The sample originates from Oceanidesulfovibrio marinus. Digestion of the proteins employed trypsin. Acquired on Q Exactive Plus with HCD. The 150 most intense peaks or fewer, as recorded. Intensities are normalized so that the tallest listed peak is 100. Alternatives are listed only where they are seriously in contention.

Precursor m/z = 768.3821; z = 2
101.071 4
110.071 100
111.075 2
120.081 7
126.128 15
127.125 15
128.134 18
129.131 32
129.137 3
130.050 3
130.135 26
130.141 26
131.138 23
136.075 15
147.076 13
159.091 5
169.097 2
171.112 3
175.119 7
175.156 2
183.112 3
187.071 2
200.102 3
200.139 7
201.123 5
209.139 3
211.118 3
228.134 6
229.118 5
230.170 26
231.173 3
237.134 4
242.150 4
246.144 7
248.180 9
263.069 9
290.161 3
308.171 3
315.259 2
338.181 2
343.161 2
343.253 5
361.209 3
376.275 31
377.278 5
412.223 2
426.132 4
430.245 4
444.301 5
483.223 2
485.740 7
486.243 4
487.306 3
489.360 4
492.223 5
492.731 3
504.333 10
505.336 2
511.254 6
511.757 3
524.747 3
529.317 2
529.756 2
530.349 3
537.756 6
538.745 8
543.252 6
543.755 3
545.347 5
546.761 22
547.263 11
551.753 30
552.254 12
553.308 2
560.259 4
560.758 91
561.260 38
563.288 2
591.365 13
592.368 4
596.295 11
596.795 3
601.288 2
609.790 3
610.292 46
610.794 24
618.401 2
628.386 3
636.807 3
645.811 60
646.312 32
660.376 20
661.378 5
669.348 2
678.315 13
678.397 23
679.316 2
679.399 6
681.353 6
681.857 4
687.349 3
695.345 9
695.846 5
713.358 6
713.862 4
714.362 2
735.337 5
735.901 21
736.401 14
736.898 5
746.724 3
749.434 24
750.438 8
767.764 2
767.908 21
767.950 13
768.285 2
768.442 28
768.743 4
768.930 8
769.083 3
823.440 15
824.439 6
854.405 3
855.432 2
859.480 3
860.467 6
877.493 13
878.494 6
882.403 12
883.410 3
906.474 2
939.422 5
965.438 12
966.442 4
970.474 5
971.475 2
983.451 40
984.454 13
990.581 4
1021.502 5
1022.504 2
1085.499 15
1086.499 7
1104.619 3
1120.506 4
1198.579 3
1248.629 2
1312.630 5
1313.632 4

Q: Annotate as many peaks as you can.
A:
147.076: y1 +Q
246.144: y2 +V
553.308: y5 +HVA
361.209: b1 +[TMT6plex]-M
563.288: b3 +MA
678.315: b4 +D
735.337: b5 +G
882.403: b6 +F
983.451: b7 +T
1120.506: b8 +H
560.758: b8++
610.292: b9++ +V
645.811: b10++ +A
695.345: b11++ +V
228.134: y2-H2O
229.118: y2-NH3
965.438: b7-H2O
551.753: b8-H2O++
601.288: b9-H2O++
636.807: b10-H2O++
854.405: a6
171.112: internal VA
187.071: internal AD
209.139: internal HV-CO
237.134: internal HV
308.171: internal HVA
338.181: internal THV
101.071: immonium Q
110.071: immonium H
120.081: immonium F
230.170: intact tag
126.128: reporter
127.125: reporter
128.134: reporter
129.131: reporter
129.137: reporter
130.135: reporter
130.141: reporter
131.138: reporter
111.075: immonium H M+1
231.173: intact tag M+1
552.254: b8-H2O++ M+1
561.260: b8++ M+1
610.794: b9++ M+1
646.312: b10++ M+1
679.316: b4 M+1
695.846: b11++ M+1
883.410: b6 M+1
966.442: b7-H2O M+1
984.454: b7 M+1

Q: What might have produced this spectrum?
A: [TMT6plex]-MMADGFTHVAVQ
Match confidence: 0.99